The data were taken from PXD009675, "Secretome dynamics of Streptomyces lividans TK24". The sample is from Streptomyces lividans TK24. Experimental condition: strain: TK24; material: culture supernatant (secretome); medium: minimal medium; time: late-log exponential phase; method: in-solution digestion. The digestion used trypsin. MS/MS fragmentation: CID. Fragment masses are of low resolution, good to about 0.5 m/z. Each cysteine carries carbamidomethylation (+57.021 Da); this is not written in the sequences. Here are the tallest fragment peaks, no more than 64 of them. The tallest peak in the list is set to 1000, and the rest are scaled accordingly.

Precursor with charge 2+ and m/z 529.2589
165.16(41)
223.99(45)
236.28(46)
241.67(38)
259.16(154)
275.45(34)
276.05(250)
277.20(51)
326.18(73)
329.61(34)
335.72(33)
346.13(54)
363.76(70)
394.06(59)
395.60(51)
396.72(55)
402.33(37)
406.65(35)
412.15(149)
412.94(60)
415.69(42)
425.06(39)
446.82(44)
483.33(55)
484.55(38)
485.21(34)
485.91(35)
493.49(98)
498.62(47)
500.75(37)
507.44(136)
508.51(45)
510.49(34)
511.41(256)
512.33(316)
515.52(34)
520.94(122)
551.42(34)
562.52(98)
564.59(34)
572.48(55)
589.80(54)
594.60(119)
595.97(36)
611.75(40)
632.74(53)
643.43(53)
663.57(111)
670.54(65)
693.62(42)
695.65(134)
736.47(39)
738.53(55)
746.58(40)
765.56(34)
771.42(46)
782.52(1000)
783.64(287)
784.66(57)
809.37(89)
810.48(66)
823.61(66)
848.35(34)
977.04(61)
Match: FQSTSGGAFR
Reliability: confident
Next best: none
Elemental formula: C46H68N14O15
Calculated mass: 1056.4989 Da
Share of listed intensity explained: 40%
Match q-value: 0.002
Neutral mass: 1056.503 Da
Interpreted peaks:
m/z 782.52: y8
m/z 783.64: y8 iso1
m/z 276.05: b2
m/z 259.16: b2-NH3
m/z 507.44: y5
m/z 695.65: y7
m/z 594.60: y6
m/z 508.51: y5 iso1
m/z 736.47: b8
m/z 551.42: b5
m/z 765.56: y8-NH3